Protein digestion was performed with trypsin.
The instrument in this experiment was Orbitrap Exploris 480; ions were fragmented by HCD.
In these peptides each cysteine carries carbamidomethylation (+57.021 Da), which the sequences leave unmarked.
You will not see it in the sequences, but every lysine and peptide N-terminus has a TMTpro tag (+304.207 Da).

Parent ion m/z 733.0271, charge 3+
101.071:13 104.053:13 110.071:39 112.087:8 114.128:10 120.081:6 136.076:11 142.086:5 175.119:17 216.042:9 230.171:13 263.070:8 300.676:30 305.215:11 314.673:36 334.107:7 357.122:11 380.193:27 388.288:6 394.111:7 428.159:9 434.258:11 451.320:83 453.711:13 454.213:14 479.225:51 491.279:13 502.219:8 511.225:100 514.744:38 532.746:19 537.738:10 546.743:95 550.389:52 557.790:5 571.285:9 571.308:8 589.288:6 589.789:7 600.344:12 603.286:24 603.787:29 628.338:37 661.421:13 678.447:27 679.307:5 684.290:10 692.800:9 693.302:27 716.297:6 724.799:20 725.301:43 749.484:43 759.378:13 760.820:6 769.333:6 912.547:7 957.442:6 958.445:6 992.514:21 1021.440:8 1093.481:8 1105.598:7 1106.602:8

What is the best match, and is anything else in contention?
EGHMM[+15.9949]DALY[+79.9663]AQVK
Reliability: 99%

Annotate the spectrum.
ion	m/z
y1	451.320
y2	550.389
y3	678.447
y4	749.484
y5	992.514
y6	1105.598
b1	434.258
b2	491.279
b3	628.338
b3²⁺	314.673
b4	759.378
b4²⁺	380.193
b5²⁺	453.711
b6	1021.440
b6²⁺	511.225
b7²⁺	546.743
b8²⁺	603.286
b9²⁺	724.799
y3-NH3	661.421
b6-CH4SO	957.442
b6-H2O²⁺	502.219
b7-H2O²⁺	537.738
a3	600.344
M[+15.9949]D internal	263.070
M[+15.9949]DA internal	334.107
LY[+79.9663] internal	357.122
MM[+15.9949]D internal	394.111
ALY[+79.9663] internal	428.159
immonium Q	101.071
immonium M	104.053
immonium H	110.071
immonium Y	136.076
immonium Y(ph)	216.042
cleaved tag	305.215
b5²⁺+i	454.213
b8²⁺+i	603.787
b6-CH4SO+i	958.445
y6+i	1106.602

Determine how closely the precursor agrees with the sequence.
Error in ppm: -0.5 (calculated m/z 733.0275).

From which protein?
Partitioning defective 3 homolog (PARD3, Q8TEW0), residues 1119 to 1131.

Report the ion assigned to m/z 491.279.
That's b2 at m/z 491.279, in other words the first 2 residues (EG), charge 1+.

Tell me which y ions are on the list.
y1, y2, y3, y4, y5 and y6.